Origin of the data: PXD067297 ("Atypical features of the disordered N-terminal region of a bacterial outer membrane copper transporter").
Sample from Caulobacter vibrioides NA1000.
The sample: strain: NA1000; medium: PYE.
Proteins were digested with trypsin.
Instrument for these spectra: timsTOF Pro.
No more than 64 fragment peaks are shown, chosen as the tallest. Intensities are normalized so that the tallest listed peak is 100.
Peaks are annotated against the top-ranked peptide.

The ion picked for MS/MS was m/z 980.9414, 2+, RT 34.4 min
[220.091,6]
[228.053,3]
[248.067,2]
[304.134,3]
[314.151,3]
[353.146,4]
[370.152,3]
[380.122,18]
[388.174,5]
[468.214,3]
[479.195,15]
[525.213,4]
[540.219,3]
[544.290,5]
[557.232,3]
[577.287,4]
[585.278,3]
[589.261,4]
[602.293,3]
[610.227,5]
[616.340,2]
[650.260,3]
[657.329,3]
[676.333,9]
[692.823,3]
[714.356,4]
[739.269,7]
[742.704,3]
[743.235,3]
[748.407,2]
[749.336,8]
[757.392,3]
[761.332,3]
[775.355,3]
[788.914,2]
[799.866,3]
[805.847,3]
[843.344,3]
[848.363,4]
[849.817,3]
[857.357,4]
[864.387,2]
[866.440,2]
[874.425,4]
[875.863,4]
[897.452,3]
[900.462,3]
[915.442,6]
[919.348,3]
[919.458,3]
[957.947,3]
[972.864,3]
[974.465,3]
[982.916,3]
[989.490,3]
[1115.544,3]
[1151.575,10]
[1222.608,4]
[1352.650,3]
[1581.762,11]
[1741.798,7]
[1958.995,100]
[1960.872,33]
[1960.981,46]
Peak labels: y2 +SN = 220.091 | y3 +C(+57.02) = 380.122 | y4 +V = 479.195 | y5 +M = 610.227 | y6 +E = 739.269 | b8 = 866.440 | b11 +DGL = 1151.575 | b12 +A = 1222.608 | b13^2 +E = 676.333 | b15 +MV = 1581.762 | b16 +C(+57.02) = 1741.798 | precursor = 1960.872
Leading candidate: VITDAHQTDGLAEMVC(+57.02)SN, very likely, 90%
PTMs: carbamidomethylation on C16; Error: +0.8 ppm; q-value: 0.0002; Protein match: Methylenetetrahydrofolate--tRNA-(uracil-5-)-methyltransferase TrmFO (trmFO, Q9A566); Residues whose order the peaks leave open: V1-T8, D9-L11, S17-N18